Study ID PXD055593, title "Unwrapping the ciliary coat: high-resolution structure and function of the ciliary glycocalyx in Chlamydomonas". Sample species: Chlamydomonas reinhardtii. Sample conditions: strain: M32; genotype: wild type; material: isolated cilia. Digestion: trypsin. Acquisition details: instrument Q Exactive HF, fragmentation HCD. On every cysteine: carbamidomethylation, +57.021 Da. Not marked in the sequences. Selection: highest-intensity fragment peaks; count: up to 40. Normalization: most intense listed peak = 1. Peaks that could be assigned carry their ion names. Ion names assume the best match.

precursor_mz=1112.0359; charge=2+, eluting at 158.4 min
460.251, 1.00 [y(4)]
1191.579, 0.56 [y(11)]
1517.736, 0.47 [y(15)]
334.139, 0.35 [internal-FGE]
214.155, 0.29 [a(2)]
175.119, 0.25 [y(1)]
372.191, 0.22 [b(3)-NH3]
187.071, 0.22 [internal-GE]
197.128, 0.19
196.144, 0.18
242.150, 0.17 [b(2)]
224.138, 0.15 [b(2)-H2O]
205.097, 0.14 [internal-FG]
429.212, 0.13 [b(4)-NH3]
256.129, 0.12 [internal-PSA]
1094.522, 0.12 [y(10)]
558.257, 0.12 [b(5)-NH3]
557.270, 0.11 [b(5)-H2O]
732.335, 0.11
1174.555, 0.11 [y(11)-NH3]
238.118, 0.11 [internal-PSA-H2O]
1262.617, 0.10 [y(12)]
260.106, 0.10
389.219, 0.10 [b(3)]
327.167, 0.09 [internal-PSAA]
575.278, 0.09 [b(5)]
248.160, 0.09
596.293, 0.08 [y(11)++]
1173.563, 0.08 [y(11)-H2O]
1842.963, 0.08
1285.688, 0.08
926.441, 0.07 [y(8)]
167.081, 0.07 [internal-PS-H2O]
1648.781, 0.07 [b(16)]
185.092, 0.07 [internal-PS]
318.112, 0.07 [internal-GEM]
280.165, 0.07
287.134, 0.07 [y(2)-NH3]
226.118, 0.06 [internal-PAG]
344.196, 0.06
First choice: QLFGEMPSAAPPAGFFDGVER, 99%
Chemical formula: C101H147N25O30S
Calculated monoisotopic mass: 2222.0466 Da
Precursor error: +4.8 ppm
Backbone bonds with an ion: 11 of 20
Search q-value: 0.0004
Measured neutral mass: 2222.057 Da